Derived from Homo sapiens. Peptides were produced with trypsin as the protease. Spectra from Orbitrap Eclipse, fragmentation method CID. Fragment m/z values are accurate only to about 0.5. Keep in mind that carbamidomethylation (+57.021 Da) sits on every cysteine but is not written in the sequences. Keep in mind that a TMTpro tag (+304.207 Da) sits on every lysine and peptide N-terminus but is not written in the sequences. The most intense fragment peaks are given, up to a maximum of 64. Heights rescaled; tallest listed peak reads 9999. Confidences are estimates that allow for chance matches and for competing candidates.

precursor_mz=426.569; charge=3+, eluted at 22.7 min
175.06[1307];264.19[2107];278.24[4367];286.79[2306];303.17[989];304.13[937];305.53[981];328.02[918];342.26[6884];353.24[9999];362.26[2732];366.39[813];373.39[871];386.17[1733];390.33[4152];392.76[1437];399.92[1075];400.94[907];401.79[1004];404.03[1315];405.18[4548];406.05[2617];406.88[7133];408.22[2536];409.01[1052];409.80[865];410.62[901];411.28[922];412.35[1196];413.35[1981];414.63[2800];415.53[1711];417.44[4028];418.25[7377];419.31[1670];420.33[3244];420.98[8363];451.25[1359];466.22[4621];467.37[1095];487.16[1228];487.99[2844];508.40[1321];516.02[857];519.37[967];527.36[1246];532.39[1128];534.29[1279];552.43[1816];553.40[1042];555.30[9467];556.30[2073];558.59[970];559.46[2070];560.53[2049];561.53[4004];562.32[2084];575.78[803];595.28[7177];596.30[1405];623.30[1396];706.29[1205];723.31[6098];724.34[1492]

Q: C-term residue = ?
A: Residue: arginine (R).

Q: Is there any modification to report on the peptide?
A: No, none to report.

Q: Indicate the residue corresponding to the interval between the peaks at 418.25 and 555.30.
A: Observed difference: 137.05. Matching residue: histidine (H). Residue mass: 137.06.

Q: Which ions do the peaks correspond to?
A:
175.06 y1 +R
303.17 y2 +Q
466.22 y3 +Y
595.28 y4 +E
723.31 y5 +Q
362.26 y5²⁺
418.25 b1 +L
555.30 b2 +H
278.24 b2²⁺
342.26 b3²⁺ +Q
406.88 b4²⁺ +E
552.43 b6²⁺ +YQ
390.33 a1
527.36 a2
419.31 b1+i
467.37 y3+i
556.30 b2+i
596.30 y4+i
724.34 y5+i

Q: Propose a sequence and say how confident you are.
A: LHQEYQR - confident

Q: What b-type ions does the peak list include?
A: b1, b2, b3, b4 and b6.